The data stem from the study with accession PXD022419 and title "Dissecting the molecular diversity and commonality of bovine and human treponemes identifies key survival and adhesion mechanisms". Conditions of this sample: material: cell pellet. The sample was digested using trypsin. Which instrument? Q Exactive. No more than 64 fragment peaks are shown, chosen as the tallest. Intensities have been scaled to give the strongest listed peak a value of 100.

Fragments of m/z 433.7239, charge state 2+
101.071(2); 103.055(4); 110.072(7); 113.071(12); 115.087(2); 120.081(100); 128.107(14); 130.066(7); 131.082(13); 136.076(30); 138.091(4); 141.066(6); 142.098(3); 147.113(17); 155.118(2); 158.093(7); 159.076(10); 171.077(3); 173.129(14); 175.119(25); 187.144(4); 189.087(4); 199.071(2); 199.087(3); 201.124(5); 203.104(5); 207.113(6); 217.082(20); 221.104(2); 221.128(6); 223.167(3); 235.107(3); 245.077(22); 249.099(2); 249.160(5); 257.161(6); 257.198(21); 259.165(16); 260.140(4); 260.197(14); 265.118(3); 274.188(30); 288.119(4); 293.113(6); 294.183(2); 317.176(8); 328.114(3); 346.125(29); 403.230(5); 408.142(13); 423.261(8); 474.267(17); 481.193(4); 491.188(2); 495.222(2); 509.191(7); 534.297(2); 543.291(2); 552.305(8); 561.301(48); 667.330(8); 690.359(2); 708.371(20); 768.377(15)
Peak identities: 175.119 y1 +R | 274.188 y2 +V | 403.230 y3 +E | 474.267 y4 +A | 561.301 y5 +S | 708.371 y6 +F | 159.076 b2 +GT | 158.093 y1-NH3 | 257.161 y2-NH3 | 543.291 y5-H2O | 690.359 y6-H2O | 141.066 b2-H2O | 131.082 a2 | 207.113 internal-FS-CO | 235.107 internal-FS | 288.119 internal-SAE | 120.081 imm(F)
Top candidate: GTFSAEVR
Confidence: confident
Theoretical neutral mass: 865.4294 Da
Error: +4.5 ppm
Explained intensity: 45%
Protein match: FecR protein domain-containing protein (HMPREF9195_01861, A0AA87TEE5)
Measured neutral mass: 865.433 Da
Residues whose order the peaks leave open: G1-T2
Probably co-isolated: VTDEYLK [z=2] - 147.113 y1 | 201.124 b2 | 260.197 y2 | 423.261 y3 | 552.305 y4 | 667.330 y5 | 768.377 y6